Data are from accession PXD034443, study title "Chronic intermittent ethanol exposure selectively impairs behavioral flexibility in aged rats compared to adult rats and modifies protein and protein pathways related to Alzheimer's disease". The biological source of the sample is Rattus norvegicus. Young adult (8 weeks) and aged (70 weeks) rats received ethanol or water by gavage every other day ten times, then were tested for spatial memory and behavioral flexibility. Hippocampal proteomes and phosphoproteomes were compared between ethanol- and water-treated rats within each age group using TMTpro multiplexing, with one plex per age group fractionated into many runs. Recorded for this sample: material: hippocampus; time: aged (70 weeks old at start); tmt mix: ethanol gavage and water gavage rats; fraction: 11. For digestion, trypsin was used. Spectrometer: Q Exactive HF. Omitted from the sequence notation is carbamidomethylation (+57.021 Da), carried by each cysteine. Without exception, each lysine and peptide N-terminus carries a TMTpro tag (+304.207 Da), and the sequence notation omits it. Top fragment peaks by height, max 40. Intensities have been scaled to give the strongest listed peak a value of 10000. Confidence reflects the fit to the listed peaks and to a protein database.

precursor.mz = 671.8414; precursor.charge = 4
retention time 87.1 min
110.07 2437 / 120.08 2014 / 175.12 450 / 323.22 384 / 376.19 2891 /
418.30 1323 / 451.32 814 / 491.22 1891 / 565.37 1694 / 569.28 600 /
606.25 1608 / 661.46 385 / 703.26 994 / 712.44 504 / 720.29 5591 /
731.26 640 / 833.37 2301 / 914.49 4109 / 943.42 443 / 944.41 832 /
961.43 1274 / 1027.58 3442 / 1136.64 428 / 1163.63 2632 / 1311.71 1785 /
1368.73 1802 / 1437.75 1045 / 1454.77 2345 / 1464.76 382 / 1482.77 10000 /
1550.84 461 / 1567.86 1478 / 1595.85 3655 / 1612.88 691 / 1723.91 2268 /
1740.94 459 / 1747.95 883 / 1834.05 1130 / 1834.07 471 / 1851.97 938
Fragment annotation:
m/z 175.12: y1 +R
m/z 376.19: y4 +GSG
m/z 491.22: y5 +D
m/z 606.25: y6 +D
m/z 720.29: y7 +N
m/z 833.37: y8 +I
m/z 961.43: y9 +Q
m/z 418.30: b1 +I
m/z 565.37: b2 +F
m/z 712.44: b3 +F
m/z 914.49: b5 +SD
m/z 1027.58: b6 +I
m/z 1311.71: b8 +HF
m/z 1368.73: b9 +G
m/z 1482.77: b10 +N
m/z 1595.85: b11 +I
m/z 1723.91: b12 +Q
m/z 1851.97: b13 +Q
m/z 703.26: y7-NH3
m/z 943.42: y9-H2O
m/z 944.41: y9-NH3
m/z 1464.76: b10-H2O
m/z 1454.77: a10
m/z 1567.86: a11
m/z 110.07: imm H
m/z 120.08: imm F
Shortlist:
* IFFSDIHFGNIQQINDDGSGR - near certain
Modifications: only the fixed ones | Formula: C113[13C]7H179N31[15N]2O37 | Calculated mass: 2683.3315 Da | Protein: Prolow-density lipoprotein receptor-related protein 1 (Lrp1, G3V928) | Protein's organism: Rattus norvegicus | Observed mass: 2683.336 Da